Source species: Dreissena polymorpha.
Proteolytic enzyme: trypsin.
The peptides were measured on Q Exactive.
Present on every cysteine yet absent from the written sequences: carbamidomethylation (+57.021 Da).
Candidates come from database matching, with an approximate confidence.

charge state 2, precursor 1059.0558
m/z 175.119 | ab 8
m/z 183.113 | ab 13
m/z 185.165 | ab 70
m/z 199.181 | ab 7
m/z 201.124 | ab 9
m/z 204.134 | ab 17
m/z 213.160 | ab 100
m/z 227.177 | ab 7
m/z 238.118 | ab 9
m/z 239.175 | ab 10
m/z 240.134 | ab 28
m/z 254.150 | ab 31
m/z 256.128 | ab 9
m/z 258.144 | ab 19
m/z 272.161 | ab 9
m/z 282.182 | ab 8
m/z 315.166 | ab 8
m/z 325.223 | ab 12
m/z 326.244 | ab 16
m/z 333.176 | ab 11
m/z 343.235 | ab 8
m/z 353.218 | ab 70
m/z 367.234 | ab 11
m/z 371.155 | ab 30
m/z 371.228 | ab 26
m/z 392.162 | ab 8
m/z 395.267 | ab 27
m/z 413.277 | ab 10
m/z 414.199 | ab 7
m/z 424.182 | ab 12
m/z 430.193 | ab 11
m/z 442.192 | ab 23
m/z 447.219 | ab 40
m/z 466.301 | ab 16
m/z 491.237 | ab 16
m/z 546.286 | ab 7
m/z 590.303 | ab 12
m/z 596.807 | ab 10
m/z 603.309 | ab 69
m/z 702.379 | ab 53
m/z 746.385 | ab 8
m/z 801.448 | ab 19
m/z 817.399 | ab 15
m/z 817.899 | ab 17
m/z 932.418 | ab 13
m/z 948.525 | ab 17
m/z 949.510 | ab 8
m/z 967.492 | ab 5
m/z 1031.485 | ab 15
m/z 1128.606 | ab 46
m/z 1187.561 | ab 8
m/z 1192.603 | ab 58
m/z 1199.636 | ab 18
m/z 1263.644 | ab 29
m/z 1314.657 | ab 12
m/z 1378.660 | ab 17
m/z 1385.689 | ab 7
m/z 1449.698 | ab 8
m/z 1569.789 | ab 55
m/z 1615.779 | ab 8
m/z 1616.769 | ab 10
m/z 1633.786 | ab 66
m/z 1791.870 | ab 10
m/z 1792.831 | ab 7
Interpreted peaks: 204.134 is y2 +GK, 333.176 is y3 +E, 447.219 is y4 +N, 546.286 is y5 +V, 603.309 is y6 +G, 702.379 is y7 +V, 801.448 is y8 +V, 948.525 is y9 +F, 1192.603 is y11 +PM(ox), 596.807 is y11²⁺, 1263.644 is y12 +A, 1378.660 is y13 +D, 1449.698 is y14 +A, 1633.786 is y16 +PS, 817.399 is y16²⁺, 1791.870 is y18 +SA, 213.160 is b2 +VI, 326.244 is b3 +I, 413.277 is b4 +S, 315.166 is y3-H2O, 430.193 is y4-NH3, 1128.606 is y11-CH4SO, 1199.636 is y12-CH4SO, 1569.789 is y16-CH4SO, 1615.779 is y16-H2O, 1616.769 is y16-NH3, 395.267 is b4-H2O, 466.301 is b5-H2O, 185.165 is a2, 183.113 is internal IS-H2O, 199.181 is internal II-CO, 201.124 is internal IS, 227.177 is internal II, 238.118 is internal SAP-H2O, 254.150 is internal ISA-H2O, 256.128 is internal SAP, 272.161 is internal ISA, 371.155 is internal PSAD, 392.162 is internal PM(ox)F, 442.192 is internal PSADA, 590.303 is internal PM(ox)FVV, 817.899 is y16²⁺ iso1
Best match: VIISAPSADAPM(ox)FVVGVNEGK
Probability correct: 0.99
Modifications: oxidation on M12
Formula: C94H153N23O30S
Mass error: +4.5 ppm
Backbone bonds with an ion: 16 of 20
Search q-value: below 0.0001
Protein: Glyceraldehyde-3-phosphate dehydrogenase (DPMN_123012, A0A9D4GTI0)
Position in protein: 119-139
Organism: Dreissena polymorpha
Residues whose order the peaks leave open: V1-I2, P6-S7, P11-M12, G20-K21